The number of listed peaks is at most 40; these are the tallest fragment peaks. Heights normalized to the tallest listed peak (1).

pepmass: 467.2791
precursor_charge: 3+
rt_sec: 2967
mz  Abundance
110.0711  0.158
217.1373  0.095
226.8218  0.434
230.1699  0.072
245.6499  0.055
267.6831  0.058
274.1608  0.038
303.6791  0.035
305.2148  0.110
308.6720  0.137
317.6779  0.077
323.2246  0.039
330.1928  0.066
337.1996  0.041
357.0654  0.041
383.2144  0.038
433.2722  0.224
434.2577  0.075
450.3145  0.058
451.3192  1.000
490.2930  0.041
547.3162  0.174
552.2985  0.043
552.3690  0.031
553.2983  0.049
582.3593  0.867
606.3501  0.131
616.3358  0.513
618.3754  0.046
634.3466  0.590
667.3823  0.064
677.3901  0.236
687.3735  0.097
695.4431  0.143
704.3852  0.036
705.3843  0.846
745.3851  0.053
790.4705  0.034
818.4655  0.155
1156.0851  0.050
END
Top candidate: [TMTpro]-QGGSALMK[TMTpro]
Match confidence: 0.99
Modified residues: a TMTpro tag on the N-terminus and a TMTpro tag on K8
Chemical formula: C48[13C]14H108N12[15N]4O17S
Error: +0.3 ppm
Matched intensity: 73%
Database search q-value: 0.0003
Source protein: Predicted Zn-dependent protease (Bd0699, Q6MPY9)
Organism: Bdellovibrio bacteriovorus
Measured neutral mass: 1398.815 Da
Order not shown by the fragments: none
Interpreted peaks: y1 451.3192; y2 582.3593; b5 705.3843; b4 634.3466; b4-H2O 616.3358; a5 677.3901; b1 433.2722; b3 547.3162; b6 818.4655; y3 695.4431; a4 606.3501; intact tag 305.2148; b5-H2O 687.3735; b2 490.2930; a6 790.4705

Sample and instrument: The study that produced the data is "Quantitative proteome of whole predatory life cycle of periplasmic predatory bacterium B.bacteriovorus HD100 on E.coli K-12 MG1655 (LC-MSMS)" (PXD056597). Sample organism: Bdellovibrio bacteriovorus HD100. Sample details: strain: HD100 and K-12 MG1655; material: cell pellet; genotype: wild type; medium: Ca/HEPES buffer. Cleaved with trypsin. The instrument used was Orbitrap Fusion Lumos.